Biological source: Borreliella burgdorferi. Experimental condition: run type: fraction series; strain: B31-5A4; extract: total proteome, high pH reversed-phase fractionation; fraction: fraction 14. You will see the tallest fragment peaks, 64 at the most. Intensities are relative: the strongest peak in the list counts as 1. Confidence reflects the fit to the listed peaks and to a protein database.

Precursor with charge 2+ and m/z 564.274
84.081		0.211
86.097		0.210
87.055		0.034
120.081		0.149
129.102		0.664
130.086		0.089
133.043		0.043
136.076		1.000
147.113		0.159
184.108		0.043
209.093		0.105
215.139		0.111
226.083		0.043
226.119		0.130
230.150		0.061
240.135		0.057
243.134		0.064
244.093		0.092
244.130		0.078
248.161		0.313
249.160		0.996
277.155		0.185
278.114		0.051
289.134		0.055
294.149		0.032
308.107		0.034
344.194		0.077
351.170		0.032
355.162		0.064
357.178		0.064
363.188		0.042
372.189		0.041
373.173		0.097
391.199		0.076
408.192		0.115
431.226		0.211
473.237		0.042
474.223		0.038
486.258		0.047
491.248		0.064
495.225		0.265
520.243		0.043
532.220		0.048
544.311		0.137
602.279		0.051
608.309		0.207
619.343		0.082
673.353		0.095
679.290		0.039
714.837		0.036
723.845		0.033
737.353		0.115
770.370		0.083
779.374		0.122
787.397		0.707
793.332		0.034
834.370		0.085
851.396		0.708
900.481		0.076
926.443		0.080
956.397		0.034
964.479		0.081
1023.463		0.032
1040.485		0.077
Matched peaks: imm K-NH3 = 84.081, imm L/I = 86.097, imm N = 87.055, y1-H2O = 129.102, y1-NH3 = 130.086, imm Y = 136.076, y1 = 147.113, int. EL-CO = 215.139, int. NE-H2O = 226.083, y2-CH4SO = 230.150, int. EL = 243.134, int. NE = 244.093, a2 = 249.160, b2 = 277.155, y2 = 294.149, y4-CH4SO = 344.194, y3 = 351.170, int. INE = 357.178, b3 = 391.199, y4 = 408.192, y5-CH4SO = 431.226, y5 = 495.225, b4 = 520.243, y6-CH4SO = 544.311, y6 = 608.309, y7-CH4SO = 673.353, y7 = 737.353, y8-CH4SO = 787.397, y8 = 851.396, y9-CH4SO = 900.481, y9 = 964.479
Top candidate: YINELSGGM[Oxidation]K
How sure: 0.99
Other candidates: none found
Modifications: oxidation on M9 | Calculated monoisotopic mass: 1126.5329 Da | Cleavages seen: 9 of 9 | Order not fixed by the main ion series: none